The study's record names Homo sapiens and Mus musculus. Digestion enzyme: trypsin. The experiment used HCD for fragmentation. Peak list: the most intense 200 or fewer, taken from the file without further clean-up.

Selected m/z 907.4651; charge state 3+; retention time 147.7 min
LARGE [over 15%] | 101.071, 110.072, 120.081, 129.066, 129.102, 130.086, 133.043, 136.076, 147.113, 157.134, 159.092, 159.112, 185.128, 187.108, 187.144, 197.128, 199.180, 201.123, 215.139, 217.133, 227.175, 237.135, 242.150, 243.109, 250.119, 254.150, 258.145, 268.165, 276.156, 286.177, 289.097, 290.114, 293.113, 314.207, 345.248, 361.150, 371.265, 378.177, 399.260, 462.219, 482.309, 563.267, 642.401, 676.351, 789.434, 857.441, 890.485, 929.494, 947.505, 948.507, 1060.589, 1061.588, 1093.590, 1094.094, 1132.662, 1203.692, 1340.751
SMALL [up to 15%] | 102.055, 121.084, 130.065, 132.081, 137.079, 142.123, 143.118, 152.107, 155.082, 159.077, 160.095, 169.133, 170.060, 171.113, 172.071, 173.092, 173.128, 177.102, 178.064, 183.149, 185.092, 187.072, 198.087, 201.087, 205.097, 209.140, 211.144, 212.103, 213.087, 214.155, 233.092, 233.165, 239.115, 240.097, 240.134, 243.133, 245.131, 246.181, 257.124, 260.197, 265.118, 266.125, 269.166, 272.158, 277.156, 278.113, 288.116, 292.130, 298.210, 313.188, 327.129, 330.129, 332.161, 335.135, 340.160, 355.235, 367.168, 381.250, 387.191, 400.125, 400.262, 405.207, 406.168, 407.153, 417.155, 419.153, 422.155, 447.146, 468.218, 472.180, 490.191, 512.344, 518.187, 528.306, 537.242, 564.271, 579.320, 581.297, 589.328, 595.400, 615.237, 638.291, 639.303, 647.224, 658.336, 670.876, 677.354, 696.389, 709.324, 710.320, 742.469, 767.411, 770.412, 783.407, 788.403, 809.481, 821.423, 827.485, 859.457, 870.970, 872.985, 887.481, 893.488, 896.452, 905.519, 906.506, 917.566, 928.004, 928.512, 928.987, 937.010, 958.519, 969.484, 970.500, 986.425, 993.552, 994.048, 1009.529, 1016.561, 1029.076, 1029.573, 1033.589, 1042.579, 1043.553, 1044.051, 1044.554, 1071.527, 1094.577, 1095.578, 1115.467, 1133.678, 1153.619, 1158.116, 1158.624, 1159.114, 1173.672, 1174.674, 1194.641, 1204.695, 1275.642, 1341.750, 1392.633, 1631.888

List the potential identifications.
AGNYEEALQLYQHAVQYFLHVVK
Assignment confidence: 99%

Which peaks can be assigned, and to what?
136.076 is immonium Y | 110.072 is immonium H | 120.081 is immonium F | 243.109 is b3 | 129.102 is y1-H2O | 101.071 is a2 | 147.113 is y1 | 378.177 is a4 | 129.066 is b2 | 482.309 is y4 | 1203.692 is y10 | 1340.751 is y11 | 130.086 is y1-NH3 | 1093.590 is y18^2 | 345.248 is y3 | 1094.094 is y18^2 M+1 | 1132.662 is y9 | 905.519 is y7 | 1158.624 is y19^2 M+1 | 993.552 is y16^2 | 102.055 is immonium E | 313.188 is internal ALQ | 246.181 is y2 | 406.168 is b4 | 1029.573 is y17^2 M+1 | 173.128 is y3^2 | 595.400 is y5 | 1158.116 is y19^2 | 994.048 is y16^2 M+1 | 1029.076 is y17^2 | 1033.589 is y8 | 518.187 is b5-NH3 | 1341.750 is y11 M+1 | 647.224 is b6-NH3 | 355.235 is internal LQL | 330.129 is internal EEA | 1204.695 is y10 M+1 | 742.469 is y6 | 872.985 is y14^2 | 335.135 is internal GNY | 670.876 is y11^2 | 422.155 is internal YEE | 937.010 is y15^2 | 1631.888 is y13 | 121.084 is immonium F M+1 | 1016.561 is y8-NH3 | 137.079 is immonium Y M+1

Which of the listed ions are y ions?
y1, y2, y3, y4, y5, y6, y7, y8, y9, y10, y11, y13, y14, y15, y16, y17, y18 and y19.

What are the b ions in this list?
b2, b3 and b4.

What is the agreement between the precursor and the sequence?
The calculated value is m/z 907.4659, and the resulting error is -0.9 ppm.